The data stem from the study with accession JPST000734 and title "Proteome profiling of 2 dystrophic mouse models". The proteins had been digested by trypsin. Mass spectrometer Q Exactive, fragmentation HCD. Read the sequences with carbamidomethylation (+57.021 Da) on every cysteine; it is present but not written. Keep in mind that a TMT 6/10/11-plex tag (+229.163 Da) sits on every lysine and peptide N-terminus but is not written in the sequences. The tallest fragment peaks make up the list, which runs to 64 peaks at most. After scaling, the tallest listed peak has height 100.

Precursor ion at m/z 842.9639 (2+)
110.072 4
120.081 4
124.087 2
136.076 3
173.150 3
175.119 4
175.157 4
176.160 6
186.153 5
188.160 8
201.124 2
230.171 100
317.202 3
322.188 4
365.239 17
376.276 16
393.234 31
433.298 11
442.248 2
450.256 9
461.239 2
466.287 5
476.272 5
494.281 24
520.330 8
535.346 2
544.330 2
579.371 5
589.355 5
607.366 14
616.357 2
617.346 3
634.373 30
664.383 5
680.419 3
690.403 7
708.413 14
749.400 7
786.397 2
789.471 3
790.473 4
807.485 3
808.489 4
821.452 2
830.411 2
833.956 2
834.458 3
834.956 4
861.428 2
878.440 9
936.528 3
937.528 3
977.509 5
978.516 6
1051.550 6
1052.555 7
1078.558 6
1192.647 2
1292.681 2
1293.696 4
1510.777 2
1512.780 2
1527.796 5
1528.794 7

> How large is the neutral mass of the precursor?
1683.913 Da, calculated as (m/z − 1.00728) × 2.

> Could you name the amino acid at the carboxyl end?
Lysine [K].

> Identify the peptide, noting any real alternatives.
YTLTVEN[Deamidated]NSGK
Posterior probability: 0.99

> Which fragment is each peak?
136.076 [immonium Y], 201.124 [TV internal], 230.171 [intact tag], 365.239 [a1], 376.276 [y1], 393.234 [b1], 433.298 [y2], 466.287 [a2], 476.272 [b2-18], 494.281 [b2], 520.330 [y3], 579.371 [a3], 589.355 [b3-18], 607.366 [b3], 616.357 [y4-18], 617.346 [y4-17], 634.373 [y4], 680.419 [a4], 690.403 [b4-18], 708.413 [b4], 749.400 [y5], 789.471 [b5-18], 807.485 [b5], 833.956 [parent-18^2], 834.458 [parent-18^2+i], 834.956 [parent-18^2+2i], 878.440 [y6], 936.528 [b6], 937.528 [b6+i], 977.509 [y7], 978.516 [y7+i], 1051.550 [b7], 1052.555 [b7+i], 1078.558 [y8], 1292.681 [y10]

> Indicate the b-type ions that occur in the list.
b1, b2, b3, b4, b5, b6 and b7.

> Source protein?
Titin (Ttn, A2ASS6), residues 30215 to 30225.